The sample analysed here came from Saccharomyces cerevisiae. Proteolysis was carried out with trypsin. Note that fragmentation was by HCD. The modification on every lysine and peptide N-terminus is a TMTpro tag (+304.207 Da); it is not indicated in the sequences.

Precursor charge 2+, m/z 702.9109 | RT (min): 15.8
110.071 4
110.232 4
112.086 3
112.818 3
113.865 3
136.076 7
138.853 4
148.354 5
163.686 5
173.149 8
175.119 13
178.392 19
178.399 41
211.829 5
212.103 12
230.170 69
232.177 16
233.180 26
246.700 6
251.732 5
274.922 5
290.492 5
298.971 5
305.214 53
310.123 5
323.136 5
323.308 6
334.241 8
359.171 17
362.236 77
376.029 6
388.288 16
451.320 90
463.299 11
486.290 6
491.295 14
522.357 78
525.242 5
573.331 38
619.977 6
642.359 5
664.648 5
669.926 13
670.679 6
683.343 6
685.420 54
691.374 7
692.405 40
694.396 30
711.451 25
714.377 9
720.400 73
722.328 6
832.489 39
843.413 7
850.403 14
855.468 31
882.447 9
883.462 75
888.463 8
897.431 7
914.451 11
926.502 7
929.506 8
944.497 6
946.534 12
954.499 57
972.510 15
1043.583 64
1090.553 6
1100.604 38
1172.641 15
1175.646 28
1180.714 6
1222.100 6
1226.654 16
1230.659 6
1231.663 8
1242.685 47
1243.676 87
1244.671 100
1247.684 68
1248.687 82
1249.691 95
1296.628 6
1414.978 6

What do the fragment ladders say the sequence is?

In neutral form, the 2+ precursor at m/z 702.9109 has a mass of 1403.807 Da.

The y-ion series, read from the C-terminus, with a start of 19.018 (water plus a proton):
y1 451.320: +432.302 = K(+304.21)
y2 522.357: +71.037 = A
y3 685.420: +163.063 = Y
y4 832.489: +147.069 = F
y5 946.534: +114.045 = N
y6 1043.583: +97.049 = P
MH+ exceeds the last y ion by 361.23, corresponding to G with the terminal +304.21

Start at 1.007 (a proton) and follow the b series from the N-terminus:
b1 362.236: +361.229 = G with the terminal +304.21
b3 573.331: +211.095 = a gap, perhaps N + P
b4 720.400: +147.069 = F
b5 883.462: +163.062 = Y
b6 954.499: +71.037 = A
Taking water and the last b ion from MH+ leaves 432.30 = K(+304.21)

The peptide comes out as GPNFYAK, calculated mass 1403.806 Da.

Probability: 99%
Matched peaks: Y immonium at 136.076 | intact tag at 305.214 | a1 at 334.241 | PNF internal at 359.171 | b1 at 362.236 | y1 at 451.320 | y2 at 522.357 | b3 at 573.331 | y3 at 685.420 | a4 at 692.405 | precursor-17^2 at 694.396 | b4 at 720.400 | y4 at 832.489 | a5 at 855.468 | b5 at 883.462 | a6 at 926.502 | y5-17 at 929.506 | y5 at 946.534 | b6 at 954.499 | y6 at 1043.583